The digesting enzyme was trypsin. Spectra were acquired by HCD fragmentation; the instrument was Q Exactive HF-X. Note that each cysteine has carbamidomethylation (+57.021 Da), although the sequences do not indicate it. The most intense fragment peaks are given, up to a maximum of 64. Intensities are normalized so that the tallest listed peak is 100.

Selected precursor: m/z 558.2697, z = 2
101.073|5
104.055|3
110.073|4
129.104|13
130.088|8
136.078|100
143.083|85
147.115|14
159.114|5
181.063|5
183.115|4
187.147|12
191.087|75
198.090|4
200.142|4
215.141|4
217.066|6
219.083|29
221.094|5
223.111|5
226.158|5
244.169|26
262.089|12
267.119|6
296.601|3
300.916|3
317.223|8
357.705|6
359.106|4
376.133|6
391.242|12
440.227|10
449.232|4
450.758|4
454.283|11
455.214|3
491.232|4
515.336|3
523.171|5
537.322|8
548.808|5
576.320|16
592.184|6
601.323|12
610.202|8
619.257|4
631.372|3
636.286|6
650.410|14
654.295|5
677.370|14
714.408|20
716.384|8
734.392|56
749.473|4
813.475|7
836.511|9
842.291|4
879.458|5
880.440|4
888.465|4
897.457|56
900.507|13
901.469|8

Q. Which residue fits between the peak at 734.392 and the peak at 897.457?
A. The gap comes to 163.065. The residue that fits is tyrosine (Y), residue mass 163.063.

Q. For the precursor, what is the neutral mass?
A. 1114.525 Da = 2 × (m/z − 1.00728).

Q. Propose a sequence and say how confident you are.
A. SMYGTGQFPK (prob. 99%)

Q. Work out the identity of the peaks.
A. 101.07 = imm(Q) | 104.06 = imm(M) | 129.10 = y1-H2O | 130.09 = y1-NH3 | 136.08 = imm(Y) | 147.12 = y1 | 191.09 = a2 | 219.08 = b2 | 221.09 = YG internal | 226.16 = y2-H2O | 244.17 = y2 | 391.24 = y3 | 440.23 = y8-H2O^2+ | 449.23 = y8^2+ | 576.32 = y5 | 677.37 = y6 | 716.38 = y7-H2O | 734.39 = y7 | 897.46 = y8

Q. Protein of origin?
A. Serine--tRNA ligase (serS, A0AAW8RA39, Carnobacterium divergens), residues 204 to 213 (other genes whose proteins hold it: 1).

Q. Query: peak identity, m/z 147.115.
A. The m/z 147.115 peak is y1, meaning the last residue (K), charge 1+.